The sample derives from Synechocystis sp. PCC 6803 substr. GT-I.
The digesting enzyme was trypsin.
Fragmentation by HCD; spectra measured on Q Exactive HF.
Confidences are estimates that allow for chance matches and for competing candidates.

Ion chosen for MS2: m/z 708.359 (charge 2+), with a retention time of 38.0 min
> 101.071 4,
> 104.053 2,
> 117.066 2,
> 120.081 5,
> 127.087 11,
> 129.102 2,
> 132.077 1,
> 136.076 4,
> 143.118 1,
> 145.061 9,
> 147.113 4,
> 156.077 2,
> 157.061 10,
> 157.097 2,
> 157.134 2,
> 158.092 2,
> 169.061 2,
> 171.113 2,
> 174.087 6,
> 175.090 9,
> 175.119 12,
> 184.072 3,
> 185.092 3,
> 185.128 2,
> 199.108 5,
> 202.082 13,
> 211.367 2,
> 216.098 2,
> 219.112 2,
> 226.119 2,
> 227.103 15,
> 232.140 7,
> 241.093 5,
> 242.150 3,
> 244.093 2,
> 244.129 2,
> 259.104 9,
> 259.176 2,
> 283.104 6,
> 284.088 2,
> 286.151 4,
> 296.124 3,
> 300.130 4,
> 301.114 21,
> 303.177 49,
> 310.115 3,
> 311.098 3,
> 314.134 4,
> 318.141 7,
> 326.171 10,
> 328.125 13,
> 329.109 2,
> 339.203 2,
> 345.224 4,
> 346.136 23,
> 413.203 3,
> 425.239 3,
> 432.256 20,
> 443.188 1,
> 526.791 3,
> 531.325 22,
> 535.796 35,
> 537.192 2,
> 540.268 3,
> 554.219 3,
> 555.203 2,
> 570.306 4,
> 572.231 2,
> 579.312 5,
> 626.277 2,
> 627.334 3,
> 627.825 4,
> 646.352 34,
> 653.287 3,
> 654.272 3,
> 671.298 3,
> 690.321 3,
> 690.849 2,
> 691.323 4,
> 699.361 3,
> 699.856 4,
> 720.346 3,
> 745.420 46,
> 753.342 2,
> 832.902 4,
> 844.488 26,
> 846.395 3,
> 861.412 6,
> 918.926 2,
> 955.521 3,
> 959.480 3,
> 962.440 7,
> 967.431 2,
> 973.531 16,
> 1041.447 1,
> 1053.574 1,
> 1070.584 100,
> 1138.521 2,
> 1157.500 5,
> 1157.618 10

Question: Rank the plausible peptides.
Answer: GSNSPEVVDVSLGR [99%]

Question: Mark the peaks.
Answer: y_1+ at 175.119, y_2+ at 232.140, y_3+ at 345.224, y_4+ at 432.256, y_5+ at 531.325, y_6+ at 646.352, y_7+ at 745.420, y_8+ at 844.488, y_9+ at 973.531, y_10+ at 1070.584, y_10++ at 535.796, y_11+ at 1157.618, y_11++ at 579.312, b_2+ at 145.061, b_3+ at 259.104, b_4+ at 346.136, b_5+ at 443.188, b_6+ at 572.231, b_7+ at 671.298, y_1-NH3+ at 158.092, y_9-H2O+ at 955.521, y_10-H2O++ at 526.791, y_11-H2O++ at 570.306, y_12-H2O++ at 627.334, y_12-NH3++ at 627.825, b_3-H2O+ at 241.093, b_4-H2O+ at 328.125, b_4-NH3+ at 329.109, b_6-H2O+ at 554.219, b_6-NH3+ at 555.203, b_7-H2O+ at 653.287, b_7-NH3+ at 654.272, b_8-NH3+ at 753.342, b_10-NH3+ at 967.431, a_2+ at 117.066, a_4+ at 318.141, precursor-H2O++ at 699.361, int(LG-CO) at 143.118, int(SP-CO) at 157.097, int(LG) at 171.113, int(SN-CO) at 174.087, int(SN-H2O) at 184.072, int(SP) at 185.092, int(PE-CO) at 199.108, int(SN) at 202.082, int(PE) at 227.103, int(SPE-H2O) at 296.124, int(SPE) at 314.134, int(PEV) at 326.171, int(SPEV) at 413.203, int(PEVV) at 425.239, int(PEVVD) at 540.268

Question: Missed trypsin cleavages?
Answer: Count: 0.

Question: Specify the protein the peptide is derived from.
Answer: Sll7044 protein (sll7044, Q6ZEF4), residues 46 to 59.